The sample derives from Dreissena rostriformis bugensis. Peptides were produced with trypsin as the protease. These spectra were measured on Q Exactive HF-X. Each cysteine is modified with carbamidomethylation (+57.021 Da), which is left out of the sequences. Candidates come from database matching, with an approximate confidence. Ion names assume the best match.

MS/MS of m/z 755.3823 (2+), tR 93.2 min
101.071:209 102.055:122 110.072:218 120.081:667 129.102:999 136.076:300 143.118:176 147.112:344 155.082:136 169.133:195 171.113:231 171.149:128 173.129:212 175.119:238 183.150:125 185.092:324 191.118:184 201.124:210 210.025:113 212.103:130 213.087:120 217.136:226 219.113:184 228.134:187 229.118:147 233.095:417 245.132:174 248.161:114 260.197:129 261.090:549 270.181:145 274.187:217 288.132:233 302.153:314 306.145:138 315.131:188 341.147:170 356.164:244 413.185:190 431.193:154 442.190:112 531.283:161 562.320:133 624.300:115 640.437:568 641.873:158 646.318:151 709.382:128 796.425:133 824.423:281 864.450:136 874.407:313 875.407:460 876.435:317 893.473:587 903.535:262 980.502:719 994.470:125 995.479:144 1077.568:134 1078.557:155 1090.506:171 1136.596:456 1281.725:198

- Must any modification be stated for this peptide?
  No, none.

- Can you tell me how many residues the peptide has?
  Peptide length = 14 residues.

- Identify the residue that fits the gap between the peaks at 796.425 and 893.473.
  With a residue mass of 97.053, proline (P) matches the gap of 97.048.

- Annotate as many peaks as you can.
  147.112 -> y1, 248.161 -> y2, 562.320 -> y5, 709.382 -> y6, 796.425 -> y7, 893.473 -> y8, 980.502 -> y9, 1136.596 -> y11, 261.090 -> b2, 431.193 -> b4, 129.102 -> y1-H2O, 876.435 -> y8-NH3, 531.283 -> y10-H2O 2+, 356.164 -> b3-H2O, 413.185 -> b4-H2O, 102.055 -> a1, 233.095 -> a2, 270.181 -> internal-IGV, 302.153 -> internal-MIG, 646.318 -> internal-PSFTNV, 120.081 -> Imm-F

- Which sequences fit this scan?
  EMIGVSPSFTNVTK, probability 0.99